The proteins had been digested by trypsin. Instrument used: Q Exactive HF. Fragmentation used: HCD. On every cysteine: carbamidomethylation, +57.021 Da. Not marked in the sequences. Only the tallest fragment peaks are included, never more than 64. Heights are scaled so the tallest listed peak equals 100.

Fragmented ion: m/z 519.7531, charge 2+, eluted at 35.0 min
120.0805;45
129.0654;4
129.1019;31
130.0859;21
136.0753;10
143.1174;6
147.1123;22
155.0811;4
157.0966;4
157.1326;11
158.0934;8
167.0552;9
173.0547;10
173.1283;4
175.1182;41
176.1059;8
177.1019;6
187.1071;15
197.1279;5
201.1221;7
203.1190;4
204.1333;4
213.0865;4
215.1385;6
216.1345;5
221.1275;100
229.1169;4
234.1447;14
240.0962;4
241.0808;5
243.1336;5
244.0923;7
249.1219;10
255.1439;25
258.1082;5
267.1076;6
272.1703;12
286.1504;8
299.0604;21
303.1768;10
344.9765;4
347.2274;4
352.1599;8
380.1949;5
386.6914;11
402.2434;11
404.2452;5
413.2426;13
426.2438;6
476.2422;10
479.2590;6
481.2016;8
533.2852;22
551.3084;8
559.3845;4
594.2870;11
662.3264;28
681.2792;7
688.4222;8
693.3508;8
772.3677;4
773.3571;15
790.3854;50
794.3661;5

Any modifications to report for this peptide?
No modification to report.

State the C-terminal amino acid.
R = arginine.

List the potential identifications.
TFQEMVQR (99%)

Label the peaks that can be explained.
{"120.0805": "imm(F)", "158.0934": "y1-NH3", "175.1182": "y1", "221.1275": "a2", "240.0962": "internal QE-H2O", "249.1219": "b2", "258.1082": "internal QE", "286.1504": "y2-NH3", "303.1768": "y2", "386.6914": "y6-H2O++", "402.2434": "y3", "533.2852": "y4", "662.3264": "y5", "772.3677": "y6-H2O", "773.3571": "y6-NH3", "790.3854": "y6"}
Looks chimeric with: DVHELVLSK, charge 2, m/z 520.29; its peaks: y1 147.1123, y2 234.1447, y3 347.2274, b3 352.1599, b4 481.2016, b5 594.2870, y6 688.4222, b6 693.3508